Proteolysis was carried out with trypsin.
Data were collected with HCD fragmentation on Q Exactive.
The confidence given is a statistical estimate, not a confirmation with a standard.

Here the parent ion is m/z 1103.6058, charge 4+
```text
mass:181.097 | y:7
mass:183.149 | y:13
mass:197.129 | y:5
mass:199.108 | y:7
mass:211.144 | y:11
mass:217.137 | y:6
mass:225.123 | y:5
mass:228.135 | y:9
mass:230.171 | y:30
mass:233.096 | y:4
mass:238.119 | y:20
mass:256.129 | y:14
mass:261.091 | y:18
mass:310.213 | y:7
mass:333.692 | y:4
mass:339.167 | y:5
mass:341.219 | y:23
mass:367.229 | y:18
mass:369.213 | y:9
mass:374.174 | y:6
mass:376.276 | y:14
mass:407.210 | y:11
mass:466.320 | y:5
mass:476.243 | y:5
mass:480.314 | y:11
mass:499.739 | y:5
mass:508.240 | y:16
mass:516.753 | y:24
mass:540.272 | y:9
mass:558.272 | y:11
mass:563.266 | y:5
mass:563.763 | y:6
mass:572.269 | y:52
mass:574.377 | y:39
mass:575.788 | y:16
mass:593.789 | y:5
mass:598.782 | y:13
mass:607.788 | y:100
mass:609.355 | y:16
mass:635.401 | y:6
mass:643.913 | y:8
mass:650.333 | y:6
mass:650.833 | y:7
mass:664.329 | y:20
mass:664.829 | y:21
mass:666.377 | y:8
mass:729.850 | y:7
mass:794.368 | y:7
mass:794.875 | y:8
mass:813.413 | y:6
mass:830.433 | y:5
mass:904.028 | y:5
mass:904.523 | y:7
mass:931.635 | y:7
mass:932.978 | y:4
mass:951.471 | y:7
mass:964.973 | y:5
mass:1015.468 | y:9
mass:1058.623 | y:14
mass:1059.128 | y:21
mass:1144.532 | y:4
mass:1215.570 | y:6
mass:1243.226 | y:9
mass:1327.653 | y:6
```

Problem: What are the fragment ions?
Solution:
  181.097 int(PT-H2O)
  183.149 int(LP-CO)
  199.108 int(PT)
  211.144 int(LP)
  228.135 int(LN)
  230.171 tag ion
  233.096 int(ME-CO)
  238.119 int(PTG-H2O)
  256.129 int(PTG)
  261.091 int(ME)
  310.213 int(PIV)
  333.692 b4²⁺
  341.219 int(LNL)
  367.229 b1
  369.213 int(LPTG)
  374.174 int(IME)
  376.276 y1
  407.210 b5²⁺
  466.320 y4²⁺
  480.314 b2
  508.240 b7²⁺
  563.266 b8-H2O²⁺
  563.763 b8-H2O²⁺ 13C
  572.269 b8²⁺
  574.377 y3
  598.782 b9-H2O²⁺
  607.788 b9²⁺
  609.355 b3
  635.401 y7-NH3²⁺
  643.913 y7²⁺
  664.329 b10²⁺
  664.829 b10²⁺ 13C
  666.377 b4
  729.850 b11²⁺
  794.368 b12²⁺
  794.875 b12²⁺ 13C
  813.413 b5
  904.028 y11²⁺
  904.523 y20³⁺
  931.635 y4
  951.471 b7-CH4SO
  1015.468 b7
  1058.623 y14²⁺
  1059.128 y14²⁺ 13C
  1327.653 b10

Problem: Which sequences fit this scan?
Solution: (+229.16)-HLEGM(+15.99)SDQAIMELNLPTGIPIVYELDQNLK(+229.16)PTK(+229.16)
Conf.: very high

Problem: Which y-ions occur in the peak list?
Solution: y1, y3, y4, y7, y11, y14 and y20.

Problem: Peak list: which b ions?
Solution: b1, b2, b3, b4, b5, b7, b8, b9, b10, b11 and b12.

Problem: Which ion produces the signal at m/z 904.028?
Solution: The ion at m/z 904.028 is y11²⁺, corresponding to the last 11 residues (YELDQNLKPTK), charge 2+.

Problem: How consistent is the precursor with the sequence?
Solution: m/z (calc) = 1103.6020; error = +3.5 ppm.